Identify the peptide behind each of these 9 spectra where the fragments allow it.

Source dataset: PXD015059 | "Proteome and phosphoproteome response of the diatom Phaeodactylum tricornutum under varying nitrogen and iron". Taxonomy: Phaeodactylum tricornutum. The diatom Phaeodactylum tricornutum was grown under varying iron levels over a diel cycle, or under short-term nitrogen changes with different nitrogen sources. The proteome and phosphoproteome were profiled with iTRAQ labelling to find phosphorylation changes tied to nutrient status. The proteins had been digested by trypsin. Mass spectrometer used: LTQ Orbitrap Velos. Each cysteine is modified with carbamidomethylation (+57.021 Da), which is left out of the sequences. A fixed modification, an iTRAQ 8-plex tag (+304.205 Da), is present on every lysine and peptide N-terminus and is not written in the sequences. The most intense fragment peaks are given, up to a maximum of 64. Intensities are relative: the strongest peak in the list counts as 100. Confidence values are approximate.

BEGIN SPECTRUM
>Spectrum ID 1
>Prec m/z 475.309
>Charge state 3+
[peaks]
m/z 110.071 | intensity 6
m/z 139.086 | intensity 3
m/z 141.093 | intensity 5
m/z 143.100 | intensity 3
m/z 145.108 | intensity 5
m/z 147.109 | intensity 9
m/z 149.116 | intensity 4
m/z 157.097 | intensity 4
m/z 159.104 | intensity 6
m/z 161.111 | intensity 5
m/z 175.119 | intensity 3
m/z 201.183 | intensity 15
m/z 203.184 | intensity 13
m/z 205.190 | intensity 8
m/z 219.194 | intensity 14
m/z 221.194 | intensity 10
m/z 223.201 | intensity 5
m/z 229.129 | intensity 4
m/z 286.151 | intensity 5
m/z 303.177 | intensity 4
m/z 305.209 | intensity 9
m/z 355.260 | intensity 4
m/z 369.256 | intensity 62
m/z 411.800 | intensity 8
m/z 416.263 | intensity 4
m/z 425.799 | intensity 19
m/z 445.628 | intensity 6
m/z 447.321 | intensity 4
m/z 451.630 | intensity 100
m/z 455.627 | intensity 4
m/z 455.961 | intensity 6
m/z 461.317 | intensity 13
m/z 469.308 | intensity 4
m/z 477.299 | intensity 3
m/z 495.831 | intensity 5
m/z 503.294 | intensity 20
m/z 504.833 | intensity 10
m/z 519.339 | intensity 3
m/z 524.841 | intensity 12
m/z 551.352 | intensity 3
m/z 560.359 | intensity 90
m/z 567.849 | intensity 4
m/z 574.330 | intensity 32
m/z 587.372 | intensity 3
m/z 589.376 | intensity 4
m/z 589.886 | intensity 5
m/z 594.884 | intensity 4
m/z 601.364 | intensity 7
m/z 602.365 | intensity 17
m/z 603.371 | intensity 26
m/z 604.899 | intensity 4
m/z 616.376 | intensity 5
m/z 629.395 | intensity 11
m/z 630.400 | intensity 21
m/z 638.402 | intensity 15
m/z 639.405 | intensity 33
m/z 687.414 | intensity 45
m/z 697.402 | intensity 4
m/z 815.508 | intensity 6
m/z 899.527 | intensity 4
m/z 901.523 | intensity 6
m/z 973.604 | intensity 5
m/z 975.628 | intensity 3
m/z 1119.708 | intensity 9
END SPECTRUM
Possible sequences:
  KLASLGRA	0.90
Modifications: only the fixed ones; Formula: C49[13C]14H114N18[15N]2O16; Matched intensity: 30%; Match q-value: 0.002
Peak annotations: b1^2 at 369.26, y7 at 687.41, y6 at 574.33, y5 at 503.29, b2^2 at 425.80, b3^2 at 461.32, b4^2 at 504.83, intact tag at 305.21, b4-18^2 at 495.83, b6^2 at 589.89, y3-17 at 286.15, y2-17 at 229.13, y4 at 416.26, parent-18^3 at 469.31, y3 at 303.18

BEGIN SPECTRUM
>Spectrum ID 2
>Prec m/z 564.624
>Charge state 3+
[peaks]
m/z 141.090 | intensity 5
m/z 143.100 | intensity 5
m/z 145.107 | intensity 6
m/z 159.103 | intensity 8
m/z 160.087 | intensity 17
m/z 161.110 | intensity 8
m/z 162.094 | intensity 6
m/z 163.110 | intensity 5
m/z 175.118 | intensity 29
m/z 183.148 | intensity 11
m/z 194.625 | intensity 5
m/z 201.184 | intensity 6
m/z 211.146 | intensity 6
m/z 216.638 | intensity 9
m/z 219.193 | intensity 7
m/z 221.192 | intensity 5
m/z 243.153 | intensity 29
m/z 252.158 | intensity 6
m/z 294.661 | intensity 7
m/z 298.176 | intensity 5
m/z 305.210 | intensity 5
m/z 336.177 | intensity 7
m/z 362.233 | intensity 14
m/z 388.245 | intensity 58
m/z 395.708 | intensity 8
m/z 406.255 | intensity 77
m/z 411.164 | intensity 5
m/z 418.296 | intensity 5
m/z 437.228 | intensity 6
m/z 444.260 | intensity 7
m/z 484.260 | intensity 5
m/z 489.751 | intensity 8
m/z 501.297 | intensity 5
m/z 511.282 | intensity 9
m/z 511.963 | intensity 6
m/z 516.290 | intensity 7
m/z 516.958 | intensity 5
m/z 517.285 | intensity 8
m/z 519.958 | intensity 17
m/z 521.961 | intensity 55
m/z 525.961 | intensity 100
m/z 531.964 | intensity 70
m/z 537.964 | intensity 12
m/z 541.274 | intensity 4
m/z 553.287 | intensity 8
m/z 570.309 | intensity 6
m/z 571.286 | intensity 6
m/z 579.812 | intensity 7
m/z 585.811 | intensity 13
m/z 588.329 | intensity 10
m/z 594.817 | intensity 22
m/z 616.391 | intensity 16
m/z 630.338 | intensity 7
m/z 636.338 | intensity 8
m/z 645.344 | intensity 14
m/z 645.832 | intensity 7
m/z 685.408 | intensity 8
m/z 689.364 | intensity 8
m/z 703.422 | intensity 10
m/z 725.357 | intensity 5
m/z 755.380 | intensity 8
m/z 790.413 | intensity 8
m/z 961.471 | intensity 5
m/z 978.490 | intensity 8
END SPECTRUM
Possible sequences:
  TPLSTTTSS(ph)TRR	0.30
  TPLSTTTS(ph)STRR	0.20
  TPLSTTTSST(ph)RR	0.10
Localization is not certain.
Peak annotations, taking the likeliest candidate: b1 at 406.26, parent-98^3 at 531.96, y1 at 175.12, y11-98^2 at 594.82, b3 at 616.39, b4 at 703.42, y3^2 at 216.64, b4-18 at 685.41, y7-98^2 at 395.71, y6-98 at 689.36, y9-98^2 at 489.75, y9-98 at 978.49, y7-98 at 790.41, y5-98^2 at 294.66, intact tag at 305.21

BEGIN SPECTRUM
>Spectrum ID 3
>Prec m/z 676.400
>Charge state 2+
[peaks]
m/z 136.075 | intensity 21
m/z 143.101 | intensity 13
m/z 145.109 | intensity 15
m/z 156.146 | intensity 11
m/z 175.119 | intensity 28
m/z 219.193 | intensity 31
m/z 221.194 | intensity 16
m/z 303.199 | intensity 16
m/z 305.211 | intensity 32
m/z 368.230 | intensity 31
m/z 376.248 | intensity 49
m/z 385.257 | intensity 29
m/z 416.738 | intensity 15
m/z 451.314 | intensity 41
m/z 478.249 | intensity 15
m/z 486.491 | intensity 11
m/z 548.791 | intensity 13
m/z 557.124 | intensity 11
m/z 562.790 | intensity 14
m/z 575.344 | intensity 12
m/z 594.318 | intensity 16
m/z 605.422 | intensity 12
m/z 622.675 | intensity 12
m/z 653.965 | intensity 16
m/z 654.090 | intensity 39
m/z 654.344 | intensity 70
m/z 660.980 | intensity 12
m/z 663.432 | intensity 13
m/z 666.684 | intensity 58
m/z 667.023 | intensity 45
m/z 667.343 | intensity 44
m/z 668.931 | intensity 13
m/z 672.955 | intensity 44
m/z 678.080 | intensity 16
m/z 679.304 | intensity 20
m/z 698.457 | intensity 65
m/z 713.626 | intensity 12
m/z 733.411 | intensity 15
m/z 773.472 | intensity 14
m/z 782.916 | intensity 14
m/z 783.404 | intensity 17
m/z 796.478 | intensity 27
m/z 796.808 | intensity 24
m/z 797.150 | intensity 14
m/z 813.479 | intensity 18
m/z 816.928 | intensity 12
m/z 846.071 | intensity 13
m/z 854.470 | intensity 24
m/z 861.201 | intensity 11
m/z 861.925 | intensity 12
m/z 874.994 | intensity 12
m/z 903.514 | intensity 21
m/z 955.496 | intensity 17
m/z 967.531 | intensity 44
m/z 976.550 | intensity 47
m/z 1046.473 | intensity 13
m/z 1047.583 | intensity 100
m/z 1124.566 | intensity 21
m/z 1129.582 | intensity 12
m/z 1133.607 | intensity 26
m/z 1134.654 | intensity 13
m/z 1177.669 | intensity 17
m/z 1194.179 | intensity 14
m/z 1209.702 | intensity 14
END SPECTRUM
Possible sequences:
  AYDSLLPLR	0.80
Peak annotations: b3 at 654.34, y6 at 698.46, b1 at 376.25, y8 at 976.55, b6 at 967.53, intact tag at 305.21, y3-17 at 368.23, y3 at 385.26, y1 at 175.12, b5 at 854.47, imm. Y at 136.08, y7 at 813.48, b8 at 1177.67

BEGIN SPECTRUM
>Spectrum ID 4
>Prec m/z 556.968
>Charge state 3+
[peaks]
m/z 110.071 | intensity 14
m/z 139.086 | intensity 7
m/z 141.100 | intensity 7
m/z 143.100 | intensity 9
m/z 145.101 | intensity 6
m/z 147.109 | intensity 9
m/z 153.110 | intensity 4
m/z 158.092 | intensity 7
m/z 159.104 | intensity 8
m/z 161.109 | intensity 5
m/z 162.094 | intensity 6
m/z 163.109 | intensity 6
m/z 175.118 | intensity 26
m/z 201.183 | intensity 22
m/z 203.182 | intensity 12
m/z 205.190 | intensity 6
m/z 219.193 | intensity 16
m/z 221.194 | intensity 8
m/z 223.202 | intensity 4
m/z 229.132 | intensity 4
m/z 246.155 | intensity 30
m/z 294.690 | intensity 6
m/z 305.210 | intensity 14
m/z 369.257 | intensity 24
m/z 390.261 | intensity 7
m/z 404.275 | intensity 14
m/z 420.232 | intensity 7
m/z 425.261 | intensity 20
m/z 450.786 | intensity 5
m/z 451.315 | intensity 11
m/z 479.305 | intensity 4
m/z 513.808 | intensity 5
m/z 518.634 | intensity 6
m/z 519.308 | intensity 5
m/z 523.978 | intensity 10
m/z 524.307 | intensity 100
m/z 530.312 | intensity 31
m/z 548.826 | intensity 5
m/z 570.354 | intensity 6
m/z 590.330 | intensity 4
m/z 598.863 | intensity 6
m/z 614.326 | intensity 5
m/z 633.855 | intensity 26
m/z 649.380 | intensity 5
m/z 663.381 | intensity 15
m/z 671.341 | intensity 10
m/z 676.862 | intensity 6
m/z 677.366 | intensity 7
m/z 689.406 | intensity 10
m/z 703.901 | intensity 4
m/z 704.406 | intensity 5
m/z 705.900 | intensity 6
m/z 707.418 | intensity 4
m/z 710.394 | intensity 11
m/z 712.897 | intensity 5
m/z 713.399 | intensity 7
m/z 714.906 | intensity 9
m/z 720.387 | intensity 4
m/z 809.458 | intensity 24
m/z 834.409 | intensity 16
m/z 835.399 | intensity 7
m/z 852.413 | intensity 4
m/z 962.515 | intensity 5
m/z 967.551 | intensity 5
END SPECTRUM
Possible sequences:
  KYGS(ph)LGEAR	0.99
Modifications: phosphorylation on S4; Formula: C56[13C]14H118N19[15N]2O23P; Matched intensity: 39%; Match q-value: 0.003
Peak annotations: parent-98^3 at 524.31, y2 at 246.16, y1 at 175.12, b1^2 at 369.26, y8-98 at 834.41, b7-98^2 at 663.38, intact tag at 305.21, y7-98 at 671.34, y1-17 at 158.09, b6-98^2 at 598.86, b5-98^2 at 570.35, b4-98^2 at 513.81, b2^2 at 450.79, y6-98 at 614.33, y2-17 at 229.13, b3^2 at 479.31

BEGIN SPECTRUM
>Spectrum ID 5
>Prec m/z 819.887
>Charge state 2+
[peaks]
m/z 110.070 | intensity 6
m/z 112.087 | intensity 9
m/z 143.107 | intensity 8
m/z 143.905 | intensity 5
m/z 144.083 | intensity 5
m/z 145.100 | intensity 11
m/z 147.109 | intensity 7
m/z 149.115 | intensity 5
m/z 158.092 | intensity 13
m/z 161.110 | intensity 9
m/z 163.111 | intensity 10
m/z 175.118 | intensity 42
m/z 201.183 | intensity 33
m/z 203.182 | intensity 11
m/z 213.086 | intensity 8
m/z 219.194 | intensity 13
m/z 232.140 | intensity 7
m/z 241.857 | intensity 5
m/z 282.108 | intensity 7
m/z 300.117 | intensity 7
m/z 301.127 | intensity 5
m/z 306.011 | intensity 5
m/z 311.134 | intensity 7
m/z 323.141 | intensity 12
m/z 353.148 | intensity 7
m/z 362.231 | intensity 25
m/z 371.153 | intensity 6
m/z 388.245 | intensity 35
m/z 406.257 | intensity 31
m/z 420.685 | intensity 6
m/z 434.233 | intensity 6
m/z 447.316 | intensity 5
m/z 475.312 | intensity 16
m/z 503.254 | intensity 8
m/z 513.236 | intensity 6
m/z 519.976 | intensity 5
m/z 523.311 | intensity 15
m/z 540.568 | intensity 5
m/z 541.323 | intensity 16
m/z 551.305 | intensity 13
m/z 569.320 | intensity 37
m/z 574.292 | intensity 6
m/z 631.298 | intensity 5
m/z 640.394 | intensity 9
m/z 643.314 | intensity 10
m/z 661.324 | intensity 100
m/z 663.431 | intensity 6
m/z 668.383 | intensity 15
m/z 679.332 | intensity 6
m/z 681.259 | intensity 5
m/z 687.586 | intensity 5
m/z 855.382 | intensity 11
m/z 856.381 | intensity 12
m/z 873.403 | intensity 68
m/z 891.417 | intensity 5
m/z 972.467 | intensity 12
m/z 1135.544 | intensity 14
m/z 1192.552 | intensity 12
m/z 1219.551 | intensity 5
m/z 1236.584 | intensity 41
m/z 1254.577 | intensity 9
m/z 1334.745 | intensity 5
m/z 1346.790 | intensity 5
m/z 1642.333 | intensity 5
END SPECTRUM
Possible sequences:
  TYVPDSAS(ph)TTGR	0.70
Peak annotations: y7-98 at 661.32, y9-98 at 873.40, y1 at 175.12, b2 at 569.32, b1 at 406.26, a2 at 541.32, b3 at 668.38, y1-17 at 158.09, b2-18 at 551.31, y10-98 at 972.47, a3 at 640.39, imm. R-17 at 112.09, y5-98 at 503.25, int(PD) at 213.09, y2 at 232.14, int(PDS) at 300.12, int(PDS-18) at 282.11, y6-98 at 574.29, y4 at 434.23, int(PDSA) at 371.15

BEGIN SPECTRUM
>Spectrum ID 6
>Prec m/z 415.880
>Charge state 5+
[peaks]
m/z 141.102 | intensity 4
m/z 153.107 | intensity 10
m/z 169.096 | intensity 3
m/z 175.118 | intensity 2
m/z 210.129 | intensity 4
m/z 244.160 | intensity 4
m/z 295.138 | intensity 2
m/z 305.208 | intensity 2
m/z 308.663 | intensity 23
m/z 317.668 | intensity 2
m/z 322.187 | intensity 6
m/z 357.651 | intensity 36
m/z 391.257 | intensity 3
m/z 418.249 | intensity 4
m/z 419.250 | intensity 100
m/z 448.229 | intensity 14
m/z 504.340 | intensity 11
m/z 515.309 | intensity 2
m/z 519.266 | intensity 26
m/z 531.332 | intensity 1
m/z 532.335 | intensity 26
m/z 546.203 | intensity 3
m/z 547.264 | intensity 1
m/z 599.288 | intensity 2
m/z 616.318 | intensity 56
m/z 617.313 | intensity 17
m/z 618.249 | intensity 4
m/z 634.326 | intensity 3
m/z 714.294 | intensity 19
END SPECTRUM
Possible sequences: unidentified

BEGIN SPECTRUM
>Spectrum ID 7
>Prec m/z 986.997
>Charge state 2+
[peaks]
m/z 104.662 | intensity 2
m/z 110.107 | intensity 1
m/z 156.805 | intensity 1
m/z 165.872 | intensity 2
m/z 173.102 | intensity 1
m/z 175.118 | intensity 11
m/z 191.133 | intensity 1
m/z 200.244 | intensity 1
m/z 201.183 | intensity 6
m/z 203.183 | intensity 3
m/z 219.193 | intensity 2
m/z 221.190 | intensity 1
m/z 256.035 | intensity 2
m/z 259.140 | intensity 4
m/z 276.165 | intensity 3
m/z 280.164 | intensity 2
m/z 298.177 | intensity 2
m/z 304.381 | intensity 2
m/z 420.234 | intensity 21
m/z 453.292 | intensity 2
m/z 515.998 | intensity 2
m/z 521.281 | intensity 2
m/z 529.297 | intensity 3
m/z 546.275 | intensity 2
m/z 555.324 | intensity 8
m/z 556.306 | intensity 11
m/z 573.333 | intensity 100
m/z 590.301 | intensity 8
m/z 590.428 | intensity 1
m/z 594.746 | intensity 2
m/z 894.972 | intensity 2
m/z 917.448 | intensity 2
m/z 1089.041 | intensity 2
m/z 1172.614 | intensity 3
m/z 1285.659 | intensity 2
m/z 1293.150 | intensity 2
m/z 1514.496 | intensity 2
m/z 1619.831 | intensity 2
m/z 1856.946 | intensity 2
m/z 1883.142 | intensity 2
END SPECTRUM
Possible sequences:
  DTS(ph)IGNSIIDPSLTR	0.90
Modifications: phosphorylation on S3; Formula: C73[13C]7H138N22[15N]O32P; Matched intensity: 78%; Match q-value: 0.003
Peak annotations: y5 at 573.33, b1 at 420.23, y1 at 175.12, y5-17 at 556.31, y5-18 at 555.32, b3-98 at 590.30, y2-17 at 259.14, y2 at 276.17, y11 at 1172.61, int(PSL-18) at 280.16, int(PSL) at 298.18, b2 at 521.28, b9 at 1285.66

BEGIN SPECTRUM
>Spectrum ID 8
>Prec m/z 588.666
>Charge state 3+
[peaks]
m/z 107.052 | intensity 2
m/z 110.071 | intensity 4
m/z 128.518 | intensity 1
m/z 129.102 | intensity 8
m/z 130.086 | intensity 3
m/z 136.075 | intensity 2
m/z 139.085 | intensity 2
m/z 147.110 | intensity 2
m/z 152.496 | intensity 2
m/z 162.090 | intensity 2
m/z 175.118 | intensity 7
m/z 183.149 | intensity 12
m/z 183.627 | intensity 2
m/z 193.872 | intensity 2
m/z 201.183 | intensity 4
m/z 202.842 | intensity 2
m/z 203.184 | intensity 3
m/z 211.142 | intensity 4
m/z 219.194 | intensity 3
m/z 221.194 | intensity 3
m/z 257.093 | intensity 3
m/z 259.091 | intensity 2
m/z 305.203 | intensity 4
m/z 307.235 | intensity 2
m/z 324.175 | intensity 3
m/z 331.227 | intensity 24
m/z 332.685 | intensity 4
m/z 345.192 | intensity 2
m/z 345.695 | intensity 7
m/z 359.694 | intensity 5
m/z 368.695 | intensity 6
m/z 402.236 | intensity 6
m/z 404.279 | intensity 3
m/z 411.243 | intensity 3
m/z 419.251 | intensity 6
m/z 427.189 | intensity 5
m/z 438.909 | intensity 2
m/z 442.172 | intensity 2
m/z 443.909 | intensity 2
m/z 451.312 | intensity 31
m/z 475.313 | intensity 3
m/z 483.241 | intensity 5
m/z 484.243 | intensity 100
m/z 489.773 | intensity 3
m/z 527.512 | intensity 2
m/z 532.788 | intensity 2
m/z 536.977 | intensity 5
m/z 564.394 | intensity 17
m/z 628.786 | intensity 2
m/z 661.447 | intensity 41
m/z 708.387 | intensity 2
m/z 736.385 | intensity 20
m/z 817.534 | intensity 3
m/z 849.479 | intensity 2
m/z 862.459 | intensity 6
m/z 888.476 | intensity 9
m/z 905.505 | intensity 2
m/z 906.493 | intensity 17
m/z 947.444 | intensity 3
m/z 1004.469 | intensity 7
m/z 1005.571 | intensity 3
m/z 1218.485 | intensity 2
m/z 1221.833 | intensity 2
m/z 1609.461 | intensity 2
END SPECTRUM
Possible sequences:
  NTS(ph)FIGVPLK	0.65
  NT(ph)SFIGVPLK	0.30
Localization is not certain.
Peak annotations, taking the likeliest candidate: y3 at 661.45, y1 at 451.31, y3^2 at 331.23, b4-98 at 736.39, b6-98 at 906.49, y2 at 564.39, b6 at 1004.47, b1 at 419.25, y5 at 817.53, b5 at 947.44

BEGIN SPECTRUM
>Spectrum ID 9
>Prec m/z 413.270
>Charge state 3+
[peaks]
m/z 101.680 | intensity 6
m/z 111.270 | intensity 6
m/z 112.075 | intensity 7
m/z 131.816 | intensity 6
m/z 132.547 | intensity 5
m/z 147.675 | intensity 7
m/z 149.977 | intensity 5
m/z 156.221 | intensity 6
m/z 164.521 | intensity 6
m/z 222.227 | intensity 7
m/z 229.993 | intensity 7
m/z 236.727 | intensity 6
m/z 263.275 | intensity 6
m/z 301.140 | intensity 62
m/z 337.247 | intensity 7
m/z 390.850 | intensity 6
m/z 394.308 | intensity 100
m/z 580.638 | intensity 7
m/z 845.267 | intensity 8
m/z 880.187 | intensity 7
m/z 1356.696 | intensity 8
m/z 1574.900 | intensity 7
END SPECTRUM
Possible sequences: no confident match